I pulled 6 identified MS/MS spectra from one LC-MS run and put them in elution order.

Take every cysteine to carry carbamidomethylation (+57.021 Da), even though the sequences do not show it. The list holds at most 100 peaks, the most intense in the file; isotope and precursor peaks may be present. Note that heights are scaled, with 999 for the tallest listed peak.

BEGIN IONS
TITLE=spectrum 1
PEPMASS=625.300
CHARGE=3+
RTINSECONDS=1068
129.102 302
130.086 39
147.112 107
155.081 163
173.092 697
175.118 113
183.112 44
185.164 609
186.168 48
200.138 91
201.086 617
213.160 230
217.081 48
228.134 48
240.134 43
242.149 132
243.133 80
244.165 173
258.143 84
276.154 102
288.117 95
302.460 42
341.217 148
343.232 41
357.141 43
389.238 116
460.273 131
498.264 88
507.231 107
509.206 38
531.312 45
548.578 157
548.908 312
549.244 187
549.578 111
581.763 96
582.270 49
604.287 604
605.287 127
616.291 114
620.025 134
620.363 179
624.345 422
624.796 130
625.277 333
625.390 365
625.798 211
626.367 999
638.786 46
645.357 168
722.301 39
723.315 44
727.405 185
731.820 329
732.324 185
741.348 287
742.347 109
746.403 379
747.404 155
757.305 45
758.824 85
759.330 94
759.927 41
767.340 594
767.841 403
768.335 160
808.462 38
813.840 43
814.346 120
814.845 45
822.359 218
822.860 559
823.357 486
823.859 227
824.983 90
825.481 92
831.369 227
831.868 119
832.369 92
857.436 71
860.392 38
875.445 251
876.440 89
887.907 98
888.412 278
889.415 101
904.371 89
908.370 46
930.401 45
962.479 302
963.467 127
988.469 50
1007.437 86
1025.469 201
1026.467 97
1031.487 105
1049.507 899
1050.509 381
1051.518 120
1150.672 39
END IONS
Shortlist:
  VLQAGENHHFHPTCAR, almost certain
Fragment assignments: a2 (185.16); y5 (604.29); y13(2+) (767.34); y14-NH3(2+) (822.86); y14-NH3(2+) iso1 (823.36); y13(2+) iso1 (767.84); y12(2+) (731.82); y6 (741.35); y7 (888.41); b2 (213.16); y14-NH3(2+) iso2 (823.86); y14(2+) (831.37); y14-H2O(2+) (822.36); y8 (1025.47); y12(2+) iso1 (732.32); b3 (341.22); y5 iso1 (605.29); y14(2+) iso1 (831.87); y1 (175.12); y6 iso1 (742.35); y4 (507.23); y7 iso1 (889.42); y15(2+) (887.91); y8 iso1 (1026.47); y9(2+) (581.76); y13-NH3(2+) iso1 (759.33); y14(2+) iso2 (832.37); y13-NH3(2+) (758.82); y9(2+) iso1 (582.27); a2 iso1 (186.17); y10(2+) (638.79); y12-NH3(2+) (723.32)

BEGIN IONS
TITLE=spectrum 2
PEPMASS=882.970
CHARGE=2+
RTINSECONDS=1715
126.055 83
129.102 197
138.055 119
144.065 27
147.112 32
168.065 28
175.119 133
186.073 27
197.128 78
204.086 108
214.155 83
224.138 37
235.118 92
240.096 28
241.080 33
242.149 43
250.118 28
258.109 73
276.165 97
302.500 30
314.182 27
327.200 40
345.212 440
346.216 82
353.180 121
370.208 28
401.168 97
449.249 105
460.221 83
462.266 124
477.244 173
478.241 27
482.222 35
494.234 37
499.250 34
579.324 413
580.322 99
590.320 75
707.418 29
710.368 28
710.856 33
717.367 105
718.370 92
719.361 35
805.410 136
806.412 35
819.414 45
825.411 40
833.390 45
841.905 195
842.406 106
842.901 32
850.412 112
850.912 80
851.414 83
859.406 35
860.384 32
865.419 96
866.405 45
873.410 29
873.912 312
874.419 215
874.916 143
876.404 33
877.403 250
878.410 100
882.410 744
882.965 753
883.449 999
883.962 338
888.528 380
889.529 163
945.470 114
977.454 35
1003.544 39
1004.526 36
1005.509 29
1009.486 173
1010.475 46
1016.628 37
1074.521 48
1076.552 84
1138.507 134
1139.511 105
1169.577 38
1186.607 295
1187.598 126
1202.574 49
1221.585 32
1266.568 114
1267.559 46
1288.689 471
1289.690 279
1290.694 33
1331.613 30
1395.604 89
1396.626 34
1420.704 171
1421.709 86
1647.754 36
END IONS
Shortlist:
  KANYPTSDPIVPHPTK, almost certain
Fragment assignments: p(2+) (882.97); y12 (1288.69); y3 (345.21); y5 (579.32); y8 (888.53); b11 (1186.61); y12 iso1 (1289.69); b8 (877.40); y1-H2O (129.10); b4 (477.24); b13 (1420.70); y8 iso1 (889.53); a4 (449.25); y13-H2O(2+) (717.37); b8 iso1 (878.41); int(PTSD) (401.17); int(PH) (235.12); b13 iso1 (1421.71); b4-NH3 (460.22); y3 iso1 (346.22); int(VP) (197.13); y3-H2O (327.20); y9 (1003.54); b11-NH3 (1169.58); y12 iso2 (1290.69); b13(2+) (710.86); y1 (147.11); b8-NH3 (860.38); b3 (314.18)

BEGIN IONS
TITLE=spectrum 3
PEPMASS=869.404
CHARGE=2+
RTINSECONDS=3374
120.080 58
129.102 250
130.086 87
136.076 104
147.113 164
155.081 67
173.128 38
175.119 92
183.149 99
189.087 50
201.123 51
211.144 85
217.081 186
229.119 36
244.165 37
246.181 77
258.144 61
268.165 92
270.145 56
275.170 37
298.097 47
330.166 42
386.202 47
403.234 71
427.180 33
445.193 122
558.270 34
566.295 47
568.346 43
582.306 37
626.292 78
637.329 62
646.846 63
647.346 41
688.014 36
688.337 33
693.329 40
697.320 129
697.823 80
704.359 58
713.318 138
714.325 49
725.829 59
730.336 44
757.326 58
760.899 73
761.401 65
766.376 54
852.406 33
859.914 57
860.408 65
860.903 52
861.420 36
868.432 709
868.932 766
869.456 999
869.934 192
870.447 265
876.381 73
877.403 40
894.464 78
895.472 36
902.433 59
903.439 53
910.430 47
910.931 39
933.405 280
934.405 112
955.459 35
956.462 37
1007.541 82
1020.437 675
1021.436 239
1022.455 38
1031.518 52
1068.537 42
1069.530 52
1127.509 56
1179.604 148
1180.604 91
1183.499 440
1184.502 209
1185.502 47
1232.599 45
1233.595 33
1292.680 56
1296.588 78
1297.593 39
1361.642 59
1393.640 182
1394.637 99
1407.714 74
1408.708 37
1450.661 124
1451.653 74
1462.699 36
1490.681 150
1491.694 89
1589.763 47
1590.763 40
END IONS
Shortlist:
  SSLGPLYSGYSGSSGYR, almost certain
Fragment assignments: y10 (1020.44); y11 (1183.50); y9 (933.41); y10 iso1 (1021.44); y11 iso1 (1184.50); y13 (1393.64); y7 (713.32); y13(2+) (697.32); y14 (1450.66); y9 iso1 (934.41); Y immonium (136.08); y13 iso1 (1394.64); y1 (175.12); int(LGP) (268.17); y13(2+) iso1 (697.82); y6 (626.29); y12 (1296.59); y14 iso1 (1451.65); y8 (876.38); p-H2O(2+) (860.41); int(SLG) (258.14); y14(2+) (725.83); b3-H2O (270.15); p-H2O(2+) iso1 (860.90); y7 iso1 (714.33); y11 iso2 (1185.50); y12 iso1 (1297.59)
Another precursor seems to contribute: SEIDLGDIKEAYQQK, 2+, precursor 868.94. Ions: y1 (147.11); b2 (217.08); y2 (275.17); b3 (330.17); b4 (445.19); y4 (566.30); y5 (637.33); y6 (766.38); y7 (894.46); y10 (1179.60); y11 (1292.68); y12 (1407.71); b13 (1462.70); b14 (1590.76)

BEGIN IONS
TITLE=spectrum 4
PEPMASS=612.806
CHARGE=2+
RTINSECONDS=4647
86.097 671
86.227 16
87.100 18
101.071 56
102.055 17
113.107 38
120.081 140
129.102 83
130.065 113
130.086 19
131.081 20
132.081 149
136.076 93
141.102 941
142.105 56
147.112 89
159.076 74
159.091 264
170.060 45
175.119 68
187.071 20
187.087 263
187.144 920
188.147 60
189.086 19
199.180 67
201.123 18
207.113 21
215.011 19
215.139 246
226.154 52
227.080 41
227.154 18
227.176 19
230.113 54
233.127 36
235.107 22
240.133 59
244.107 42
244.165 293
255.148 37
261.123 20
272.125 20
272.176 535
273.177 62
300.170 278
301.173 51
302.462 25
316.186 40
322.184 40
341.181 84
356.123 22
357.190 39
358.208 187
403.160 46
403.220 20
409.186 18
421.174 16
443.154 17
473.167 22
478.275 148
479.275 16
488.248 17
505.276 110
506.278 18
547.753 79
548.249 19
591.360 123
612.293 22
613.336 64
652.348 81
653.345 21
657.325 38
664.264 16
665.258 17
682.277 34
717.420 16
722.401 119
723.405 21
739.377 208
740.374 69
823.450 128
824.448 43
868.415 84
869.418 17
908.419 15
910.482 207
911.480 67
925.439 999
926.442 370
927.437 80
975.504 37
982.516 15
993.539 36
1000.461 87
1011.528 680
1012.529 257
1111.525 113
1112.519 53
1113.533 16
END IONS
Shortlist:
  LWGESFFNPK, almost certain
Fragment assignments: y8 (925.44); L/I immonium (86.10); a2 (272.18); y8 iso1 (926.44); y2 (244.17); b2 (300.17); W immonium (159.09); y6 (739.38); y3 (358.21); F immonium (120.08); y9 (1111.53); y4 (505.28); y1 (147.11); y3-NH3 (341.18); y7 (868.42); y1-H2O (129.10); y5 (652.35); y9-NH3(2+) (547.75); int(GE-CO) (159.08); y6 iso1 (740.37); a2 iso1 (273.18); y2-H2O (226.15); b2 iso1 (301.17); int(WG) (244.11); b3 (357.19); int(SF) (235.11); int(SF-CO) (207.11); int(GE) (187.07); y1-NH3 (130.09); y9-NH3(2+) iso1 (548.25); y4 iso1 (506.28); L/I immonium iso1 (87.10); int(FFN) (409.19); y4-NH3 (488.25); y7 iso1 (869.42); E immonium (102.06); y8-NH3 (908.42)
Another precursor seems to contribute: TITSTMLGVFR, 2+, precursor 613.33. Ions: y1 (175.12); b2 (215.14); b3 (316.19); y2 (322.18); b4 (403.22); y4 (478.28); y5 (591.36); y6 (722.40); y7 (823.45); y8 (910.48); y9 (1011.53)

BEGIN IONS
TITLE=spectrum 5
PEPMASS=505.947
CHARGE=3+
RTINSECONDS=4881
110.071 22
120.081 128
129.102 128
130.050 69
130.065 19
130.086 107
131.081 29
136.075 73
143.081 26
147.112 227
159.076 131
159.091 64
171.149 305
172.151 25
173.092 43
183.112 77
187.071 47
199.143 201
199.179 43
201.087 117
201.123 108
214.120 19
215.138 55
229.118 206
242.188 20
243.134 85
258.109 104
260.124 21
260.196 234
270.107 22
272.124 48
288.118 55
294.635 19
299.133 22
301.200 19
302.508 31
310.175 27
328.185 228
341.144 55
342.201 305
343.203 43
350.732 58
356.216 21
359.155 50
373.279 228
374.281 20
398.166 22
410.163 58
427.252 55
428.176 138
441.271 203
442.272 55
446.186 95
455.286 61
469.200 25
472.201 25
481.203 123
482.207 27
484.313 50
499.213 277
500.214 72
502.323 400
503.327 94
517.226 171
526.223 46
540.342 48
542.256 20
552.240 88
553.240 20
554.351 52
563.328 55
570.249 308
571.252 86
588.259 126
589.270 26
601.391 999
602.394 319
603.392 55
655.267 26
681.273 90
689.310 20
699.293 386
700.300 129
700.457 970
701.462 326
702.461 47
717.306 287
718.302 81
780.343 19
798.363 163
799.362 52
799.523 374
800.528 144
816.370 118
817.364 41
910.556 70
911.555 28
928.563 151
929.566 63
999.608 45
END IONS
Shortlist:
  TGTGEAAEVVVELIK, almost certain
Fragment assignments: y5 (601.39); y6 (700.46); y4 (502.32); b8-H2O (699.29); y7 (799.52); y6 iso1 (701.46); y5 iso1 (602.39); b7-H2O (570.25); int(VV-CO) (171.15); int(VEL) (342.20); b8 (717.31); b6-H2O (499.21); y2 (260.20); y3 (373.28); int(EVV) (328.19); y1 (147.11); int(EV) (229.12); int(VVEL) (441.27); int(VV) (199.14); b6 (517.23); b9-H2O (798.36); y8 (928.56); y7 iso1 (800.53); b5-H2O (428.18); b2 (159.08); b8-H2O iso1 (700.30); y1-H2O (129.10); b7 (588.26); b9 (816.37); int(EA) (201.09); int(EV-CO) (201.12); y1-NH3 (130.09); int(GEA) (258.11); b5 (446.19); y4 iso1 (503.33); b7-H2O iso1 (571.25); int(EL) (243.13); b6-H2O iso1 (500.21); y8-H2O (910.56); y8 iso1 (929.57); int(VELI) (455.29); y6(2+) (350.73); int(EVVV) (427.25); y5 iso2 (603.39); int(VVEL) iso1 (442.27); int(TGE) (288.12); int(EL-CO) (215.14); b9-H2O iso1 (799.36); y4-H2O (484.31); int(TGEA) (359.16); int(EAA) (272.12); y6 iso2 (702.46); int(GE) (187.07); y9 (999.61); int(EA-CO) (173.09); int(VEL) iso1 (343.20); a2 (131.08); y8-H2O iso1 (911.56); int(EVV-H2O) (310.18); int(AA) (143.08); int(VV-CO) iso1 (172.15); int(TGE-H2O) (270.11); b4-H2O (299.13); b3 (260.12); int(ELI) (356.22); a8 (689.31); y2-H2O (242.19); y3 iso1 (374.28); y5(2+) (301.20)

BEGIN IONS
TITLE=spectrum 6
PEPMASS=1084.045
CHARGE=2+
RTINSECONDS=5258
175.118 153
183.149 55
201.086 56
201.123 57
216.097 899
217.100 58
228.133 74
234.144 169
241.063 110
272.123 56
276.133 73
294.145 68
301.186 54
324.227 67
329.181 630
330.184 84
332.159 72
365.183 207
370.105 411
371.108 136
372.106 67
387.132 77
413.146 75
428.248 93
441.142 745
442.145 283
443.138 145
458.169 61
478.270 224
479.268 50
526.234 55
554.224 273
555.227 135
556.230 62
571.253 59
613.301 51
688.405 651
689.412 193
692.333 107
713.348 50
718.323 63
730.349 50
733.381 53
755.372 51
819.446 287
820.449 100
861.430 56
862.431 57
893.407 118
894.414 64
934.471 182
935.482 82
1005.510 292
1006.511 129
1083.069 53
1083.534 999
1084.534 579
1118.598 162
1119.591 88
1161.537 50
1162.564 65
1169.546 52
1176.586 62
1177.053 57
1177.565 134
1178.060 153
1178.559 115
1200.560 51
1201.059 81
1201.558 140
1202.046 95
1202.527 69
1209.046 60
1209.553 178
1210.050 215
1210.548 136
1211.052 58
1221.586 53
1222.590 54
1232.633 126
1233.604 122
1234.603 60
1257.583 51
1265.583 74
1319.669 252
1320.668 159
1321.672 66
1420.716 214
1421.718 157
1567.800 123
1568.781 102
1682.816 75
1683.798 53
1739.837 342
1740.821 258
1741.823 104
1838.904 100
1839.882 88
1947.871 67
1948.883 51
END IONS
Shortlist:
  TNIVGDFTSNLADMPILMSK, almost certain
Fragment assignments: b2 (216.10); y6 (688.41); b3 (329.18); y16 (1739.84); y9 (1005.51); y7 (819.45); y12 (1319.67); y4 (478.27); y13 (1420.72); y3 (365.18); y6 iso1 (689.41); y8 (934.47); y2 (234.14); y10 (1118.60); y12 iso1 (1320.67); y13 iso1 (1421.72); y9 iso1 (1006.51); y11 (1232.63); y14 (1567.80); b12 (1233.60); y17 (1838.90); y7 iso1 (820.45); b4 (428.25); b3 iso1 (330.18); y15 (1682.82); int(NI) (228.13); int(PIL) (324.23); y12 iso2 (1321.67); b11 (1162.56); b12 iso1 (1234.60); b2 iso1 (217.10); int(VGD) (272.12); a3 (301.19); b7-NH3 (730.35)

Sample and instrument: The sample was obtained from Nasonia vitripennis. The digesting enzyme was trypsin. MS instrument: Q Exactive HF.